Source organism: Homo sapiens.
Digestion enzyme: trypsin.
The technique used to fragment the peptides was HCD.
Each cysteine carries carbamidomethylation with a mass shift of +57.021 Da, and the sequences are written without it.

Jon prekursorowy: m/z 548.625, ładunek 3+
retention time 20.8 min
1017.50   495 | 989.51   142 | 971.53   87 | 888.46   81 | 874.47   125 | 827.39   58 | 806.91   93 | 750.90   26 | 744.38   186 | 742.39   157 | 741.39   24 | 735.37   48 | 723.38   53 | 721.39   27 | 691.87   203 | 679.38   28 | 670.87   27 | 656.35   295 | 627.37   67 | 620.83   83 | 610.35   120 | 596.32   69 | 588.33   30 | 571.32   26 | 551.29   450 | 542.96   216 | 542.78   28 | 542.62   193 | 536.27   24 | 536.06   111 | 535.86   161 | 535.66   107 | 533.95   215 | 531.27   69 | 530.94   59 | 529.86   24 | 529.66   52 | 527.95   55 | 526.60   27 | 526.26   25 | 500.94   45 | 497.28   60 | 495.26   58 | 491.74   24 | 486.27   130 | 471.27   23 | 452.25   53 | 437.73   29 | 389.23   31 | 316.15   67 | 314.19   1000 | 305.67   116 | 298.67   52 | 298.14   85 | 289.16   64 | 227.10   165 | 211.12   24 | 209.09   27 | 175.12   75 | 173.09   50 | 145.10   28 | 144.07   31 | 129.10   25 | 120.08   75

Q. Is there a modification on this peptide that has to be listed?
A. Yes, it carries acetylation on the N-terminus and methylation on R12.

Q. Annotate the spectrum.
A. y_1 +R = 175.12, y_3 +GG = 289.16, y_6 +PAR(me) = 627.37, y_6++ = 314.19, y_8++ +FE = 452.25, y_10++ +PT = 551.29, y_14++ = 750.90, y_14+++ = 500.94, b_1 +(ac)-T = 144.07, b_3 +TA = 316.15, b_7 = 741.39, b_8 +F = 888.46, b_9 +E = 1017.50, b_14++ = 735.37, y_6-NH3 = 610.35, y_6-NH3++ = 305.67, y_10-NH3++ = 542.78, y_11-NH3++ = 620.83, y_12-NH3++ = 656.35, y_13-NH3++ = 691.87, y_14-NH3++ = 742.39, b_2-H2O = 227.10, b_3-H2O = 298.14, b_5-NH3 = 526.26, b_7-H2O = 723.38, a_9 = 989.51, prec-H2O+++ = 542.62, prec-NH3+++ = 542.96, internal-TA-CO = 145.10, internal-TA = 173.09, imm F = 120.08

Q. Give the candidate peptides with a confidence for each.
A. (ac)-TTAARPTFEPAR(me)GGR
Confidence: high
Alternative assignments: nothing close